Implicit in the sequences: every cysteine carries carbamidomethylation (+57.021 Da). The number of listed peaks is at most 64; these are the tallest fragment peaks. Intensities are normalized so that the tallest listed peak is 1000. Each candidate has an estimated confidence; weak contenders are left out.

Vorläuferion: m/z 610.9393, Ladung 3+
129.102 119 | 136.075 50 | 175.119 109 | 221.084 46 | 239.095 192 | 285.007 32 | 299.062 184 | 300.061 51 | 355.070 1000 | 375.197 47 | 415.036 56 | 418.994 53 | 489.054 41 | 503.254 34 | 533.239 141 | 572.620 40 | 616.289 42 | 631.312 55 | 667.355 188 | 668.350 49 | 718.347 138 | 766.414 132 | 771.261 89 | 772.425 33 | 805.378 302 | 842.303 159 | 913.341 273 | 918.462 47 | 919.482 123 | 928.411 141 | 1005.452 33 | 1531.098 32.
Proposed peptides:
1) HQCETDAALSSQQAER	0.99
PTMs: only the fixed ones
Calculated monoisotopic mass: 1829.7962 Da
Intensity explained: 31%
Backbone bonds with an ion: 9 of 15
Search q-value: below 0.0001
Neutral mass: 1829.796 Da
Residues the ladder does not order: H1-D6, A14-E15
Matched peaks:
| m/z | ion |
|---|---|
| 805.378 | y7 |
| 913.341 | b8 |
| 842.303 | b7 |
| 718.347 | y6 |
| 175.119 | y1 |
| 771.261 | b6 |
| 631.312 | y5 |
| 375.197 | y3 |
| 918.462 | y8 |
| 503.254 | y4 |

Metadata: Sample organism: Nasonia vitripennis. Digestion protease: trypsin. Note that the instrument was Q Exactive HF.